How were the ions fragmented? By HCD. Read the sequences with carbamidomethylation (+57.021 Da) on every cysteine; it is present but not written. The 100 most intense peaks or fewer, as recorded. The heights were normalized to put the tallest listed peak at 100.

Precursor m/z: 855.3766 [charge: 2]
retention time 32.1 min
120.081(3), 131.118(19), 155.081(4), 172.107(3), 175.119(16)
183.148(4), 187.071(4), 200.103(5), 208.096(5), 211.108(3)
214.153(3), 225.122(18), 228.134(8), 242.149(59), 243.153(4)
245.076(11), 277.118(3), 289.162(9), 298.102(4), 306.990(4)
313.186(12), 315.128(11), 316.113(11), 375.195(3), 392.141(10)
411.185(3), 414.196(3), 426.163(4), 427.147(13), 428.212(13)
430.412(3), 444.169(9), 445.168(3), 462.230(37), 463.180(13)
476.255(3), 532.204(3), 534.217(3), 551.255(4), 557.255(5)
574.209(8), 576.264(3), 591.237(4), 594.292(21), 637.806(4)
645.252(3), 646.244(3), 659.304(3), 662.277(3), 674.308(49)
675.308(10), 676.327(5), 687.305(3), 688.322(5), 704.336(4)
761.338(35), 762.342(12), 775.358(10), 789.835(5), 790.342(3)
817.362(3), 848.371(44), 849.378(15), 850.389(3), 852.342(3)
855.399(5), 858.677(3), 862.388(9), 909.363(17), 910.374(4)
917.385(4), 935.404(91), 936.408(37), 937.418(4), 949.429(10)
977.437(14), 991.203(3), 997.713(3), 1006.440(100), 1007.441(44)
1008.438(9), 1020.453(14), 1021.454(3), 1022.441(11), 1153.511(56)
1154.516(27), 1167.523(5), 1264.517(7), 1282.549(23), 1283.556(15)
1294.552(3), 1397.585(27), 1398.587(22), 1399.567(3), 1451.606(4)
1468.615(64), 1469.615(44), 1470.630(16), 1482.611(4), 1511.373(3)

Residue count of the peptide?
Peptide length = 16 residues.

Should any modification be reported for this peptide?
No.

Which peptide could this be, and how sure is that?
VQAEEFASSSPDSAER [very likely]

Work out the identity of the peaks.
1006.440 y10+, 935.404 y9+, 1153.511 y11+, 674.308 y6+, 848.371 y8+, 1007.441 y10+ isotope, 462.230 y4+, 936.408 y9+ isotope, 761.338 y7+, 1154.516 y11+ isotope, 1282.549 y12+, 175.119 y1+, 849.378 y8+ isotope, 1283.556 y12+ isotope, 428.212 b4+, 762.342 y7+ isotope, 675.308 y6+ isotope, 949.429 b9+, 775.358 b7+, 862.388 b8+, 1008.438 y10+ 2nd isotope, 228.134 b2+, 200.103 QA internal, 557.255 b5+, 917.385 y9-H2O+, 937.418 y9+ 2nd isotope, 411.185 b4-NH3+, 172.107 QA-CO internal, 211.108 b2-NH3+, 375.195 y3+, 120.081 imm F, 850.389 y8+ 2nd isotope, 277.118 EF internal

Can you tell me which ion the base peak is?
Peak m/z 1006.440 -> y10+: the last 10 residues (ASSSPDSAER), charge 1+.

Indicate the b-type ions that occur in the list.
b2, b4, b5, b7, b8 and b9.

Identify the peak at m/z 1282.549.
Peak m/z 1282.549 -> y12+: the last 12 residues (EFASSSPDSAER), charge 1+.

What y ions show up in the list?
y1, y3, y4, y6, y7, y8, y9, y10, y11 and y12.